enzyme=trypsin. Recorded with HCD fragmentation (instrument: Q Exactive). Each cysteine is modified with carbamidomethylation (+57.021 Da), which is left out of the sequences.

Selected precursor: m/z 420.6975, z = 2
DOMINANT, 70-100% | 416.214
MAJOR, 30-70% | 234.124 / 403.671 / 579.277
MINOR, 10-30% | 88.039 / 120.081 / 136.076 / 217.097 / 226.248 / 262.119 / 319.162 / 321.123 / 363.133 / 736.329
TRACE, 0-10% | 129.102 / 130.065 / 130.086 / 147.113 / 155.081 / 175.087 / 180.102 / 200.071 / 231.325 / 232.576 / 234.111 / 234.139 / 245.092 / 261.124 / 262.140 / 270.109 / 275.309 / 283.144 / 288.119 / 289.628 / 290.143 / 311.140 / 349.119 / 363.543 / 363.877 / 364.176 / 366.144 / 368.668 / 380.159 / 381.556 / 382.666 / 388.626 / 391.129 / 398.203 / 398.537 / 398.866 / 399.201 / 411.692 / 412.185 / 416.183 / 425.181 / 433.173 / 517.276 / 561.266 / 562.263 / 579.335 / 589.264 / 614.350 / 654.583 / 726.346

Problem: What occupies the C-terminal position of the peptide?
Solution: Lysine, written K.

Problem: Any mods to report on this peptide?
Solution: No, nothing to report.

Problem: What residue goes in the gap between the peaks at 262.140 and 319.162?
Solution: The observed gap, 57.022, agrees with the residue mass of glycine (G), 57.021.

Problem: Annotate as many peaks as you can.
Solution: y1 +K (147.11), y2 +D (262.14), y3 +G (319.16), y4 +P (416.21), y5 +Y (579.28), y5++ (290.14), y6 +F (726.35), b2 +NF (262.12), b3 +Y (425.18), y1-H2O (129.10), y1-NH3 (130.09), y4-H2O (398.20), y5-H2O (561.27), b2-NH3 (245.09), a2 (234.12), parent-H2O++ (411.69), parent-NH3++ (412.19), internal-PG (155.08), internal-YP (261.12), internal-PGD (270.11), internal-FY-CO (283.14), internal-FY (311.14), internal-YPGD (433.17), D immonium (88.04), F immonium (120.08), Y immonium (136.08)

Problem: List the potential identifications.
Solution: NFYPGDK
Confidence: firm

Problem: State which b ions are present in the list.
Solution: b2 and b3.

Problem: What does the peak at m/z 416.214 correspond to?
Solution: m/z 416.214: y4, the last 4 residues (PGDK), charge 1+.

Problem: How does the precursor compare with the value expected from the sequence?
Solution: theoretical_mz=420.6980; error=-1.1 ppm.